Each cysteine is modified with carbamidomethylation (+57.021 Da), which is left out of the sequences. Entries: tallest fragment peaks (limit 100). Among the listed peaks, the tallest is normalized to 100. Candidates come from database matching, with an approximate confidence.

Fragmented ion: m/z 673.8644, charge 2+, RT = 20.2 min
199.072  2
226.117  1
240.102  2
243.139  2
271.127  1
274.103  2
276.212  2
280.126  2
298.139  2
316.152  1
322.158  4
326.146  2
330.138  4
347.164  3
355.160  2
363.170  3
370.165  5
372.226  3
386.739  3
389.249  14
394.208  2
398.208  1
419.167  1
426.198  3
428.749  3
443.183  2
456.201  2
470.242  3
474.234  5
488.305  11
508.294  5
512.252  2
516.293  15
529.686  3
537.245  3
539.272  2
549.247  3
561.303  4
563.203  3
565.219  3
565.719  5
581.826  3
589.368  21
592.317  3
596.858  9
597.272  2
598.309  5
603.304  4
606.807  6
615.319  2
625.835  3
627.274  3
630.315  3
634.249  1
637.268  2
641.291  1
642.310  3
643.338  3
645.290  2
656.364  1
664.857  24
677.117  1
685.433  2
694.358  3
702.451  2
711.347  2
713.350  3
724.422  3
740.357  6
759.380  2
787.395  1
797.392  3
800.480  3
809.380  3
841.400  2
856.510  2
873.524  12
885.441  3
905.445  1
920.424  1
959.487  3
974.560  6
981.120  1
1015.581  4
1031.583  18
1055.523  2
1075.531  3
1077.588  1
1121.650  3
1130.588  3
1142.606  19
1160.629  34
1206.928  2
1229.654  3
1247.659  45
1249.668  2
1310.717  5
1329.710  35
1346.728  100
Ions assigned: 389.249 is y3 +NKK; 589.368 is y5 +TV; 702.451 is y6 +I; 873.524 is y8 +GN; 974.560 is y9 +T; 1031.583 is y10 +G; 516.293 is y10^2; 1160.629 is y11 +E; 1247.659 is y12 +S; 316.152 is b3 +VSE; 645.290 is b7; 372.226 is y3-NH3; 685.433 is y6-NH3; 428.749 is y8-NH3^2; 1142.606 is y11-H2O; 1229.654 is y12-H2O; 615.319 is y12-H2O^2; 298.139 is b3-H2O; 355.160 is b4-H2O; 456.201 is b5-H2O; 627.274 is b7-H2O; 740.357 is b8-H2O; 841.400 is b9-H2O; 664.857 is precursor-H2O^2; 1346.728 is precursor; 274.103 is internal SEG; 330.138 is internal GTGN
Peptide matches:
- VSEGTGNITVNKK - confident
PTMs: none; Molecular formula: C56H99N17O21; Calculated mass: 1345.7201 Da; Bond coverage: 8 of 12; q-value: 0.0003; Organism: Flavobacterium johnsoniae

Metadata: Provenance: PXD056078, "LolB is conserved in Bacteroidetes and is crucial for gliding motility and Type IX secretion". The sample derives from Flavobacterium johnsoniae. The proteins had been digested by trypsin. The peptides were measured on timsTOF Pro.